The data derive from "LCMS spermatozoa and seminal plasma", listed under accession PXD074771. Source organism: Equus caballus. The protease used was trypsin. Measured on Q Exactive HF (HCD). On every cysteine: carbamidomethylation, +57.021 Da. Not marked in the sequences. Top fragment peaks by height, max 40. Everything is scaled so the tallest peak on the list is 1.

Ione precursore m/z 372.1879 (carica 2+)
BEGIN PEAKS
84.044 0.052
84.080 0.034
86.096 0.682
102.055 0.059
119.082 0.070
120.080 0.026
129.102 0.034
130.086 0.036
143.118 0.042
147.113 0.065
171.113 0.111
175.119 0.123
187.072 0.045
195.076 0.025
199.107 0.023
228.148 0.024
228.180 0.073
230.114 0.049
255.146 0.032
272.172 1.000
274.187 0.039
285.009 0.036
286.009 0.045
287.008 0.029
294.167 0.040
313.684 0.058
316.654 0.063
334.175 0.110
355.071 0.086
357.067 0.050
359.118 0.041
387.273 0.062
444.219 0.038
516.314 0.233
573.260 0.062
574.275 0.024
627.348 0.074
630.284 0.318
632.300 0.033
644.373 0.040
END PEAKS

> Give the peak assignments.
E-H2O immonium (84.044), L/I immonium (86.096), E immonium (102.055), a2 (143.118), b2 (171.113), y1 (175.119), int GE (187.072), y2-NH3 (255.146), y2 (272.172), int GEGD (359.118), y4 (444.219), y5 (573.260), y6 (630.284)

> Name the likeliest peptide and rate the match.
LGEGDPR
Estimated confidence: 99%

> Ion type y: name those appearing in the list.
y1, y2, y4, y5 and y6.

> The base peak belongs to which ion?
The signal at m/z 272.172 corresponds to y2, namely the last 2 residues (PR), charge 1+.

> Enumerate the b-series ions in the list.
b2.

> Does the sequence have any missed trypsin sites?
It has none.